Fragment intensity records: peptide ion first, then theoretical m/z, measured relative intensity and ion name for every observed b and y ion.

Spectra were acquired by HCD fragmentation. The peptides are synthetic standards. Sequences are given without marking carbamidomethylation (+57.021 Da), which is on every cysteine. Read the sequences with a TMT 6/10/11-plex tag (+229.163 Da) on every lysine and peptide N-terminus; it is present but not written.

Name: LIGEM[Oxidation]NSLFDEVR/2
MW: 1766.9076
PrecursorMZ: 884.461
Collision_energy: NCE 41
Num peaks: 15
175.119 63 y1
274.187 77 y2
343.254 100 b1
403.230 74 y3
456.338 38 b2
513.360 22 b3
518.257 9 y4
642.402 36 b4
665.325 7 y5
778.409 9 y6
789.438 3 b5
865.441 9 y7
903.481 2 b6
979.484 12 y8
990.513 2 b7

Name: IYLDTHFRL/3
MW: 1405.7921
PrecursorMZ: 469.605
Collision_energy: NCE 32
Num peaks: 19
132.102 7 y1
286.669 64 y4++
288.203 6 y2
337.193 69 y5++
343.254 42 b1
394.706 4 y6++
435.271 79 y3
451.248 3 y7++
486.771 3 b6++
506.318 75 b2
532.780 3 y8++
572.330 42 y4
619.402 25 b3
673.378 21 y5
734.429 100 b4
788.405 22 y6
835.476 17 b5
901.489 4 y7
1064.552 3 y8

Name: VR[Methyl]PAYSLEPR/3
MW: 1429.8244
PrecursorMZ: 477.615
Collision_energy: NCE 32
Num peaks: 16
175.119 10 y1
250.181 4 b2++
272.172 78 y2
329.239 1 b1
401.214 3 y3
459.274 11 b6++
514.298 4 y4
515.816 17 b7++
580.337 100 b8++
601.330 13 y5
628.864 3 b9++
764.394 5 y6
835.431 1 y7
917.541 3 b6
932.484 4 y8
1030.625 2 b7

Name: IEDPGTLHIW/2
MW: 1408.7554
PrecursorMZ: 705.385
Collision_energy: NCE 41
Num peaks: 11
205.097 4 y1
318.181 2 y2
343.254 8 b1
455.240 2 y3
472.297 12 b2
587.324 100 b3
684.377 2 b4
741.398 17 b5
823.446 2 y7
842.446 43 b6
955.530 23 b7

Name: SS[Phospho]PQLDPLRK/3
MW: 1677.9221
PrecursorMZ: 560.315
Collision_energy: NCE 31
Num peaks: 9
317.202 2 b1
371.760 100 y4++
376.276 9 y1
429.274 2 y5++
484.201 5 b2
485.816 1 y6++
598.372 26 y8++
709.312 2 b4
937.423 6 b6

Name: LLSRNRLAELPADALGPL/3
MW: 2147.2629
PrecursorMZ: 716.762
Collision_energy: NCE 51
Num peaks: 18
132.102 3 y1
229.155 100 y2
286.176 11 y3
343.254 29 b1
350.239 3 b4++
407.261 2 b5++
456.338 13 b2
485.311 5 b6++
541.853 3 b7++
543.370 6 b3
577.372 5 b8++
641.893 20 b9++
698.435 4 b10++
699.471 3 b4
746.962 3 b11++
782.480 5 b12++
813.514 4 b5
839.994 9 b13++

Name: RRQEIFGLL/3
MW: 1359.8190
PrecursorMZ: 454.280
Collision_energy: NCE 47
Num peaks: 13
132.102 57 y1
193.639 1 b1++
245.186 3 y2
271.690 15 b2++
335.719 26 b3++
400.240 100 b4++
449.276 2 y4
456.782 12 b5++
530.317 14 b6++
542.372 1 b2
558.827 5 b7++
670.431 1 b3
799.474 2 b4